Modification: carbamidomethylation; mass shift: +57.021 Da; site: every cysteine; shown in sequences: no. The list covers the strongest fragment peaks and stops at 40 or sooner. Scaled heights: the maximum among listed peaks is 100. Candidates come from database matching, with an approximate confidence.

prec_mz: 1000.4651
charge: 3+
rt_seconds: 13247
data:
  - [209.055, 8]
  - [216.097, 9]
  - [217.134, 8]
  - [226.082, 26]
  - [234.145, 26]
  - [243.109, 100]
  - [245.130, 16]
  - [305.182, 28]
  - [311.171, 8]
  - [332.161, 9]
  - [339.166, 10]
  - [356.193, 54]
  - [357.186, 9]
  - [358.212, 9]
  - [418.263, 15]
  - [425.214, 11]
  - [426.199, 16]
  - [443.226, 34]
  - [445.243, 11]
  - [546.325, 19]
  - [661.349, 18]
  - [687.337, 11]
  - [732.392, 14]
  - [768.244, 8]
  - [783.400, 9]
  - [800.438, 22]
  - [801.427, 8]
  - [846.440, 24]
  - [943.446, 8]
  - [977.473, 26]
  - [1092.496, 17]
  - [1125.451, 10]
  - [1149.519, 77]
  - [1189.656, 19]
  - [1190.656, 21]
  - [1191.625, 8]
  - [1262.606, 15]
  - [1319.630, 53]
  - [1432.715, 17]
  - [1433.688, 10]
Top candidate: NQISPFISQM[Oxidation]CNMLGLGDMNADQLASK
How sure: low
Close rivals: NQISPFISQMCNM[Oxidation]LGLGDMNADQLASK - low
Taxon: Homo sapiens
Assignments (first sequence): 243.11 = b2, 1149.52 = y11, 356.19 = b3, 1319.63 = y13, 443.23 = b4, 305.18 = y3, 226.08 = b2-NH3, 977.47 = y9, 234.15 = y2, 846.44 = y8, 800.44 = b7, 546.33 = y5, 661.35 = y6, 1432.72 = y14, 1092.50 = y10, 245.13 = int PF, 426.20 = b4-NH3, 1262.61 = y12, 418.26 = y4, 732.39 = y7, 445.24 = int ISPF, 425.21 = b4-H2O, 339.17 = b3-NH3, 358.21 = int PFI, 332.16 = int SPF, 783.40 = b7-NH3, 216.10 = int SQ, 217.13 = int PF-CO

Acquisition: Taxonomy: Homo sapiens. Experimental condition: material: cell line; strain: OVSAHO. Protease: trypsin. Fragmentation type: HCD.